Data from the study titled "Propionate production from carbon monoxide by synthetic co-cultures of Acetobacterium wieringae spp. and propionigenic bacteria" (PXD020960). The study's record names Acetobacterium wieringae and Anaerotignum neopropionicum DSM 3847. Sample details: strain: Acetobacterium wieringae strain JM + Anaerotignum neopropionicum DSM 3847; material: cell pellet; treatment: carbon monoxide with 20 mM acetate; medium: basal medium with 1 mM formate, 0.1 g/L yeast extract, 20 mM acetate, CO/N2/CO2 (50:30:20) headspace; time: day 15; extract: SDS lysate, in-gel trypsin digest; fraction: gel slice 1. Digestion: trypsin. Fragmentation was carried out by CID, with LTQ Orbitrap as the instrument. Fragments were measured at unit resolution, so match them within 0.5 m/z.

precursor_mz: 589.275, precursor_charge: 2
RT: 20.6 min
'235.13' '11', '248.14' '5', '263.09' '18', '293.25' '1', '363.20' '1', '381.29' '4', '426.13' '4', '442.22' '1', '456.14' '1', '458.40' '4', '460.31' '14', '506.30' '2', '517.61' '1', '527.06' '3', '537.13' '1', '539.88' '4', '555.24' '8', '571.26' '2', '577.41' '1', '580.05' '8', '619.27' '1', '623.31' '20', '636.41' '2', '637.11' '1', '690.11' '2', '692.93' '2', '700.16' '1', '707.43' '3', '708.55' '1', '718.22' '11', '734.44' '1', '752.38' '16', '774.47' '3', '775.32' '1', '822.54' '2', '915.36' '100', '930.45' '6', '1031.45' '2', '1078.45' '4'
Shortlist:
1. VYYEYPDTK - 0.99
Molecular formula: C56H76N10O18
Calculated mass: 1176.5339 Da
Bonds covered: 8 of 8
Source protein: Iron-containing alcohol dehydrogenase (FXB42_01820, A0A5D0WWM4)
Taxon: Acetobacterium wieringae
Neutral mass: 1176.535 Da
Cleavage: one end was not made by the enzyme
Ion assignments: {"y2+ +TK": 248.14, "y3+ +D": 363.20, "y4+ +P": 460.31, "y5+ +Y": 623.31, "y6+ +E": 752.38, "y7+ +Y": 915.36, "y7++": 458.40, "y8+ +Y": 1078.45, "y8++": 539.88, "b2+ +VY": 263.09, "b3+ +Y": 426.13, "b4+ +E": 555.24, "b5+ +Y": 718.22, "b7+ +PD": 930.45, "b8+ +T": 1031.45, "a2+": 235.13, "precursor-H2O++": 580.05}